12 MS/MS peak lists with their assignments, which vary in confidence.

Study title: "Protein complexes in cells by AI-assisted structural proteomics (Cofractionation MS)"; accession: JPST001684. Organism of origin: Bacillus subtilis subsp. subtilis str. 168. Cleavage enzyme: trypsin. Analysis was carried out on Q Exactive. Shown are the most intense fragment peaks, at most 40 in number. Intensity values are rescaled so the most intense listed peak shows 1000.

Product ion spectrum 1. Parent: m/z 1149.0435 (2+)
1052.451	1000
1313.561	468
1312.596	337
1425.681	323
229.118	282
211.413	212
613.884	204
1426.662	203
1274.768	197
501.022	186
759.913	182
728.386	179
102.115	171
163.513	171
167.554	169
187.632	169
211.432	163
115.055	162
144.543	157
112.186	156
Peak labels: y10 = 1052.451; y12 = 1312.596; y13 = 1425.681; b2 = 229.118
Best hit: IDIEQDGTIFISSTDESGNQK, tentative

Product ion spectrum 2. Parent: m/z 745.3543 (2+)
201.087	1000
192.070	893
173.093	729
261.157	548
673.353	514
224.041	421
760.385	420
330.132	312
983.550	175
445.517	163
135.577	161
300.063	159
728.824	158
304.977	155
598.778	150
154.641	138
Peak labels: b2 = 201.087; a2 = 173.093; y2 = 261.157; y6 = 673.353; y7 = 760.385; b3 = 330.132
Best hit: AEEASELSPESVNK, fairly confident

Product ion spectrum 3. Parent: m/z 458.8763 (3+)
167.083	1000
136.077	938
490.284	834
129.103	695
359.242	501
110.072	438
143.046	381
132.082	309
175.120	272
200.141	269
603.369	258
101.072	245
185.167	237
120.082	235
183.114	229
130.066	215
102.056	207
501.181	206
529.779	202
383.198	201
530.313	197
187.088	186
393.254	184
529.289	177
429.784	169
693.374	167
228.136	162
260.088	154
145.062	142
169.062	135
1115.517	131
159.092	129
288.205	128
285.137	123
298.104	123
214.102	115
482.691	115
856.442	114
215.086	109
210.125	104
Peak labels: imm(Y) = 136.077; y1-H2O = 129.103; imm(H) = 110.072; a1 = 101.072; imm(F) = 120.082; b5-H2O = 501.181; y4 = 530.313; y3 = 393.254; y5 = 693.374; int. SGD = 260.088; y9 = 1115.517; b8-H2O^2 = 482.691; y6 = 856.442
Best hit: QMSGDYYHFVK, confident

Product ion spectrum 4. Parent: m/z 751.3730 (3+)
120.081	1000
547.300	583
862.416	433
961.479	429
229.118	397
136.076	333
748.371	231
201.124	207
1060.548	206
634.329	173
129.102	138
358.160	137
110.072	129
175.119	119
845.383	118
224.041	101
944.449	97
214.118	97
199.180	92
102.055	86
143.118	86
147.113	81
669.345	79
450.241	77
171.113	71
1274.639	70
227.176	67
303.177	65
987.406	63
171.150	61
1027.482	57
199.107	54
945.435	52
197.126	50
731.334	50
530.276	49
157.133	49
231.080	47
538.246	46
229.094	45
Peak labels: imm(F) = 120.081; y5 = 547.300; y8 = 862.416; y9 = 961.479; b2 = 229.118; y7 = 748.371; a2 = 201.124; y10 = 1060.548; y6 = 634.329; b3 = 358.160; y1 = 175.119; y8-NH3 = 845.383; int. VN = 214.118; imm(E) = 102.055; b6 = 669.345; y4 = 450.241; int. PT-CO = 171.113; y3 = 303.177; b9-H2O = 1027.482; int. PT = 199.107; y5-NH3 = 530.276; b5-H2O = 538.246; int. NN = 229.094
Best hit: IDEPTLQM[+15.9949]TFVVNNSPFAGR, confident

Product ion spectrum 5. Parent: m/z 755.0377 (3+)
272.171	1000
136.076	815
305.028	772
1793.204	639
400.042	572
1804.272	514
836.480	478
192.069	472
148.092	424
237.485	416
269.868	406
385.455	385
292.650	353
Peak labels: y2 = 272.171; imm(Y) = 136.076
Best hit: VAGTPEEEVEPM[+15.9949]YGPLYLPR, tentative

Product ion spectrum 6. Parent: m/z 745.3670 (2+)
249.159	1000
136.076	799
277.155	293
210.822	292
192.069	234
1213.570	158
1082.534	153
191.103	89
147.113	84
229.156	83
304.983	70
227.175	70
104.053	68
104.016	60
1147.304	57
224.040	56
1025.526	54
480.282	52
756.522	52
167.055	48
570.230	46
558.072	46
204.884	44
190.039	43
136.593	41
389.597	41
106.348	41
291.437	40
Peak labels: a2 = 249.159; imm(Y) = 136.076; b2 = 277.155; y11 = 1213.570; y10 = 1082.534; y1 = 147.113; imm(M) = 104.053; y9 = 1025.526; y4 = 480.282
Best hit: YIMGSEVTEVYAK, fairly confident

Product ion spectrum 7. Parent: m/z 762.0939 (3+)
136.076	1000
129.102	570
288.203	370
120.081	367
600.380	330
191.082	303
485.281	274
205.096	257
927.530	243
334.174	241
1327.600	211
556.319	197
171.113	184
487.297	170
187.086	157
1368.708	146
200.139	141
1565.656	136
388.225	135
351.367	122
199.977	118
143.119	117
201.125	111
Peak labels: imm(Y) = 136.076; y5 = 600.380; y8 = 927.530; b3 = 334.174; b2 = 171.113; y4 = 487.297; y3 = 388.225; a2 = 143.119
Best hit: VAYVKPAADLTDLNNVIVVNR, fairly confident

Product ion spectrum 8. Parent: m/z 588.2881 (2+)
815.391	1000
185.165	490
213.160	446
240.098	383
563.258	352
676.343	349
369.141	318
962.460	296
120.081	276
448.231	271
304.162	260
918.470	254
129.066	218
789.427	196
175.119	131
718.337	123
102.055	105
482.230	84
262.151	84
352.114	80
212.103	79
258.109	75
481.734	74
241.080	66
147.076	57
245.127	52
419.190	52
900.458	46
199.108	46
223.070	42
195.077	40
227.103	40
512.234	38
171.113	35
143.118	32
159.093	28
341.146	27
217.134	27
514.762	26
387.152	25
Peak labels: b2-H2O = 240.098; y4 = 563.258; y5 = 676.343; b3-H2O = 369.141; y3 = 448.231; y7 = 918.470; y6 = 789.427; y1 = 175.119; a1 = 102.055; b4-H2O = 482.230; y2 = 262.151; b2 = 258.109; b2-NH3 = 241.080; y2-NH3 = 245.127; y7-H2O = 900.458; imm(W) = 159.093; y8-H2O^2 = 514.762; b3 = 387.152
Best hit: EQELLDWSR, confident

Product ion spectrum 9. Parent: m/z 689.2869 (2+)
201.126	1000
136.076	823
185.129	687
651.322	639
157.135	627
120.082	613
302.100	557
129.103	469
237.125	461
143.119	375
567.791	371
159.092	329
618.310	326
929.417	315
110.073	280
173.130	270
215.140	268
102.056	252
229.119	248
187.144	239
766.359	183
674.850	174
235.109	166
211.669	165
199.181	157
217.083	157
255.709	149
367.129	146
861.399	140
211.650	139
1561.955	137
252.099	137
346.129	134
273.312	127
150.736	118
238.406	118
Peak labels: imm(Y) = 136.076; y5 = 651.322; imm(F) = 120.082; b3 = 302.100; y1-H2O = 129.103; y7 = 929.417; imm(E) = 102.056; y6 = 766.359
Best hit: DADFYDPFEMK, fairly confident

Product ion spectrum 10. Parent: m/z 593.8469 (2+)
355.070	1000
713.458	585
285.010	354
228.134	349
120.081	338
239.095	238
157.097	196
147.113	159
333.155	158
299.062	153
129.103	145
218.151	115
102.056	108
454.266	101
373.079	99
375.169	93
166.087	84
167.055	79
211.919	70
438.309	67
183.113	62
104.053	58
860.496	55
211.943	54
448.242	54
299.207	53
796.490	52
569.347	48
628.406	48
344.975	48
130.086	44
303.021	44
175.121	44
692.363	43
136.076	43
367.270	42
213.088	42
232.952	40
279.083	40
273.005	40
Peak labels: y7 = 713.458; b3 = 228.134; b2 = 157.097; y1 = 147.113; a2 = 129.103; int. PSGLV = 454.266; int. GAVM[+15.9949] = 375.169; imm(M) = 104.053; y8 = 860.496; y8-CH4SO = 796.490; y1-NH3 = 130.086
Best hit: VGAVM[+15.9949]PSGLVIK, fairly confident

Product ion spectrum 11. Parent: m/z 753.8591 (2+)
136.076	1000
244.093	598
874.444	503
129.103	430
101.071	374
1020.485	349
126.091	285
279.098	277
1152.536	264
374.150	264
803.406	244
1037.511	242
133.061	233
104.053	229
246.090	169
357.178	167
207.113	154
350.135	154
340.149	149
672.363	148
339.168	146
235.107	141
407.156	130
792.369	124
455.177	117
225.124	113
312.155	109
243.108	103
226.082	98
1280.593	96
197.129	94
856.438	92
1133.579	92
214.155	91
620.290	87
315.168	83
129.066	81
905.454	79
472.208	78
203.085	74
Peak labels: y1-H2O = 129.103; imm(Q) = 101.071; y9 = 1020.485; b3 = 374.150; imm(M) = 104.053; b2 = 246.090; y7 = 792.369; y10 = 1133.579; y5 = 620.290; y8 = 905.454
Best hit: MNQIDITASEEQK, confident

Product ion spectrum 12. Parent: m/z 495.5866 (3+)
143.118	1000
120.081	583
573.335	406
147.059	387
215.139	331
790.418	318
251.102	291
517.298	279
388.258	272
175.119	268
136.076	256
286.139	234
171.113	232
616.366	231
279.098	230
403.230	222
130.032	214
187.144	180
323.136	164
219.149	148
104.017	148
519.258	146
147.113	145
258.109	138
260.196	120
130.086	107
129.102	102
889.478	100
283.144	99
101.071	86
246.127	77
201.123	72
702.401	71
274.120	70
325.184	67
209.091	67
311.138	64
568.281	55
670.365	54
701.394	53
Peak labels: a2 = 143.118; imm(F) = 120.081; y7 = 790.418; int. DY-CO = 251.102; y5 = 517.298; y4 = 388.258; imm(Y) = 136.076; b3 = 286.139; b2 = 171.113; y6 = 616.366; int. DY = 279.098; y1 = 147.113; int. EGA = 258.109; y2 = 260.196; y1-NH3 = 130.086; y1-H2O = 129.102; y8 = 889.478; int. YF-CO = 283.144; int. VC[+71.0371]-CO = 246.127; int. VC[+71.0371] = 274.120; int. YF = 311.138
Best hit: GLDYFVC[+71.0371]VEGALK, fairly confident